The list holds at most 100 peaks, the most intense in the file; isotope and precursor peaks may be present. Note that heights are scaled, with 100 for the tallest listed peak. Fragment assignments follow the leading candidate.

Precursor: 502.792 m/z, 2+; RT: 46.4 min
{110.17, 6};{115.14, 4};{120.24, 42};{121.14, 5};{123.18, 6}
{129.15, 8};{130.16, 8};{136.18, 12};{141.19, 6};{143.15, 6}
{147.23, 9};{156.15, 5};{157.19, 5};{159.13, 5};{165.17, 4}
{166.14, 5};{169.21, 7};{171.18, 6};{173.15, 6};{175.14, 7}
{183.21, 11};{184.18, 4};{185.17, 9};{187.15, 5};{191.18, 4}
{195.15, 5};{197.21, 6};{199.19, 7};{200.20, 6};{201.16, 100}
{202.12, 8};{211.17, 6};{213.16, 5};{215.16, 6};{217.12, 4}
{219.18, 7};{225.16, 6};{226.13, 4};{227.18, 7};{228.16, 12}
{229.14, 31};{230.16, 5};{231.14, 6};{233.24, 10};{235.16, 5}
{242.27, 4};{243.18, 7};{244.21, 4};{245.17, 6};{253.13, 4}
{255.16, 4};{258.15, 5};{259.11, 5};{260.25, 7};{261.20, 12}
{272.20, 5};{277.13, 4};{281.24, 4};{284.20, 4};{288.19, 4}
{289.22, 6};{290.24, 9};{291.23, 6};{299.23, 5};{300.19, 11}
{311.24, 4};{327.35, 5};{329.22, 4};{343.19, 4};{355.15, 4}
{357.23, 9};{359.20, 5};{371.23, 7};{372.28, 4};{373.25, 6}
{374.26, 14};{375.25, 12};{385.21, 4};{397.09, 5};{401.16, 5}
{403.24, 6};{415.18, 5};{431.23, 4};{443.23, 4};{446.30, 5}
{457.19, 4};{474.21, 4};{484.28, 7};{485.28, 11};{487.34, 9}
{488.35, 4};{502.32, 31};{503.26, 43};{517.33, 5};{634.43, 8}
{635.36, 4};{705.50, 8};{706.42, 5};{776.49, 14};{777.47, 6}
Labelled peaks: 120.24 -> imm. F, 129.15 -> y1-H2O, 147.23 -> y1, 201.16 -> a2, 211.17 -> b2-H2O, 229.14 -> b2, 243.18 -> y2-NH3, 260.25 -> y2, 272.20 -> a3, 300.19 -> b3, 357.23 -> y3-NH3, 371.23 -> b4, 374.26 -> y3, 487.34 -> y4, 634.43 -> y5, 635.36 -> y5+i, 705.50 -> y6, 706.42 -> y6+i, 776.49 -> y7, 777.47 -> y7+i
Sequence: DLAAFLNIK (high, 99%)
Mods: none
Molecular formula: C47H77N11O13
Explained intensity: 37%
Cleavages seen: 7 of 8
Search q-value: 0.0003

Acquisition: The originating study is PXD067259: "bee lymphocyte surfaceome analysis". The sample originates from Apis mellifera. Sample conditions: material: hemocytes; extract: cell-surface tryptic shaving peptides. Digestion of the proteins employed trypsin. Instrument = Orbitrap Exploris 240; fragmentation = HCD. Low-resolution MS/MS; allow 0.5 m/z on fragment masses.